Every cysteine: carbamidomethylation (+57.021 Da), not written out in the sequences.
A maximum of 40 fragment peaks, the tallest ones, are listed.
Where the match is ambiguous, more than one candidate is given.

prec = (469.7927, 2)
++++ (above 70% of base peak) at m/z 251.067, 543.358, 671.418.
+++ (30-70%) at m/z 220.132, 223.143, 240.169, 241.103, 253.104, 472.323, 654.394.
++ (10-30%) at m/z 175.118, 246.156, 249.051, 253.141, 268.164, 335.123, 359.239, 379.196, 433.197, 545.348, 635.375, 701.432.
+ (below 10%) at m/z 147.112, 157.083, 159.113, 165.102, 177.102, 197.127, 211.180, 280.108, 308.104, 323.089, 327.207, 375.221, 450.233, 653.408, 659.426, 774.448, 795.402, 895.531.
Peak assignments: 175.118 [y1], 240.169 [a2], 246.156 [y2], 268.164 [b2], 359.239 [y3], 379.196 [b3-NH3], 450.233 [b4-NH3], 472.323 [y4], 543.358 [y5], 654.394 [y6-NH3], 671.418 [y6]
Candidate sequences: {"[Delta:H(2)C(2)]-QLQALLAR": "more likely than not, 70%"}

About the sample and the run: The sample derives from Homo sapiens. Recorded for this sample: material: kidney glomeruli (laser-microdissected, FFPE biopsy); clinical group: membranous nephropathy. The proteins were cleaved with trypsin. The mass spectrometer used for acquisition was Q Exactive.